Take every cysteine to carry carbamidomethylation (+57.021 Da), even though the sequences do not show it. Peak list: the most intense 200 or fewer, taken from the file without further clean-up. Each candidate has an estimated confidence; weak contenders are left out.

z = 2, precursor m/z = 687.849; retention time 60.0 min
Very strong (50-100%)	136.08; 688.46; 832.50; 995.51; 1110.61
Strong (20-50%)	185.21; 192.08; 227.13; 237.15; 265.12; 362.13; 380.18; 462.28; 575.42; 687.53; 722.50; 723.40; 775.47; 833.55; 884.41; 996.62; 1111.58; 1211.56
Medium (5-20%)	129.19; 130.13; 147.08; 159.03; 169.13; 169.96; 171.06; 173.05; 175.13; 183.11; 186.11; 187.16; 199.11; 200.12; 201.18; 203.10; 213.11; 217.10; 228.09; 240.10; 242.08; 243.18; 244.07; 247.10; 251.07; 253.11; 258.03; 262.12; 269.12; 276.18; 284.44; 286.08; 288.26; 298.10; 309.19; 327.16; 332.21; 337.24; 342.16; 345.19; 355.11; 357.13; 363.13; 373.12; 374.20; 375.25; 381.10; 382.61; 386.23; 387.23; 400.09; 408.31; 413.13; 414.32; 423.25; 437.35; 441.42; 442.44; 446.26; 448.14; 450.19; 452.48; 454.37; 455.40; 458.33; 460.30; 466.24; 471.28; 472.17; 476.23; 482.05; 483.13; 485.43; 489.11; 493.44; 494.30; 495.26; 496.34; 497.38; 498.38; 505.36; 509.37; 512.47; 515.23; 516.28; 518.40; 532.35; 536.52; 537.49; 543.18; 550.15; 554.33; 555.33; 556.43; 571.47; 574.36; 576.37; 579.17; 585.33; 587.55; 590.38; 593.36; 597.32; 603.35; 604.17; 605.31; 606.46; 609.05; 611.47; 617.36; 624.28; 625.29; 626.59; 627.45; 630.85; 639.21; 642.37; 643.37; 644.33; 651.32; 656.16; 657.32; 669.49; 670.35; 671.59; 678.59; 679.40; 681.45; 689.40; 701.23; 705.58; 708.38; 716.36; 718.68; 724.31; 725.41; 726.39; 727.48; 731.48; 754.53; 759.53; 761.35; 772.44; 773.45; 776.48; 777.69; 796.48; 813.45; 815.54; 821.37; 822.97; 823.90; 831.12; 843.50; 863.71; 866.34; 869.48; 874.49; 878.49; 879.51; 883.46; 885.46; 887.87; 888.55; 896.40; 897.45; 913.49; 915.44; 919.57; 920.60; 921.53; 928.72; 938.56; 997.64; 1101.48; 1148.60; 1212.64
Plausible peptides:
  YTDYGSLISLSR, probability 99%
Modifications: none
Molecular formula: C61H95N15O21
Theoretical neutral mass: 1373.6827 Da
Matched intensity: 29%
Bond coverage: 10 of 11
Order not shown by the fragments: S6-L7
Interpreted peaks:
| m/z | ion |
|---|---|
| 175.13 | y1 |
| 262.12 | y2 |
| 375.25 | y3 |
| 462.28 | y4 |
| 575.42 | y5 |
| 775.47 | y7 |
| 832.50 | y8 |
| 995.51 | y9 |
| 1110.61 | y10 |
| 1211.56 | y11 |
| 265.12 | b2 |
| 380.18 | b3 |
| 543.18 | b4 |
| 913.49 | b8 |
| 247.10 | b2-H2O |
| 362.13 | b3-H2O |
| 237.15 | a2 |
| 515.23 | a4 |
| 363.13 | b3-H2O 13C |
| 381.10 | b3 13C |
| 576.37 | y5 13C |
| 776.48 | y7 13C |
| 833.55 | y8 13C |
| 996.62 | y9 13C |
| 1111.58 | y10 13C |
| 1212.64 | y11 13C |

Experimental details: Peptides were generated by digestion with trypsin. The measurements used Orbitrap Fusion as the mass spectrometer and HCD for fragmentation. Fragment tolerance: 0.5 m/z.